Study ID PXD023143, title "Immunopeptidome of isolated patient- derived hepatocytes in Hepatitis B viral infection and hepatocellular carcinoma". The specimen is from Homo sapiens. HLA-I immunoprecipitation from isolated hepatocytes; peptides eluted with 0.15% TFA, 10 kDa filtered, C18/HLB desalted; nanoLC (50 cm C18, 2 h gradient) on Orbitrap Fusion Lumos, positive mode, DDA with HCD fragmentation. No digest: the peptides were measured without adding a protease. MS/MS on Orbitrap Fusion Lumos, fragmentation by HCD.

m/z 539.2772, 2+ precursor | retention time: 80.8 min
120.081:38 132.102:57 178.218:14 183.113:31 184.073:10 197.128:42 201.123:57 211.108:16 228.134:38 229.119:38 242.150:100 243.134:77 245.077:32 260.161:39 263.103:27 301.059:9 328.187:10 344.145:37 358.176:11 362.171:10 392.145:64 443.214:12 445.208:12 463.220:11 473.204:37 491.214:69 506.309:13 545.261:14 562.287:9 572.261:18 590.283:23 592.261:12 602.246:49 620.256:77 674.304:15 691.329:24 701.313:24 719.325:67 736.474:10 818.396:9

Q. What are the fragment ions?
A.
m/z 132.102: y1
m/z 260.161: y2
m/z 229.119: b2
m/z 491.214: b4
m/z 620.256: b5
m/z 719.325: b6
m/z 818.396: b7
m/z 242.150: y2-18
m/z 243.134: y2-17
m/z 211.108: b2-18
m/z 358.176: b3-18
m/z 473.204: b4-18
m/z 602.246: b5-18
m/z 701.313: b6-18
m/z 201.123: a2
m/z 463.220: a4
m/z 592.261: a5
m/z 691.329: a6
m/z 228.134: internal-VQ
m/z 245.077: internal-DE
m/z 263.103: internal-FD
m/z 328.187: internal-EVV
m/z 344.145: internal-DEV
m/z 362.171: internal-VFD
m/z 392.145: internal-FDE
m/z 443.214: internal-DEVV
m/z 120.081: immonium F

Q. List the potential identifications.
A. EVFDEVVQI (0.99)

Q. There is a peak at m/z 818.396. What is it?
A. m/z 818.396 is identified as b7, representing the first 7 residues (EVFDEVV), charge 1+.

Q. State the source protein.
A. UMP-CMP kinase (CMPK1, P30085), residues 183 to 191.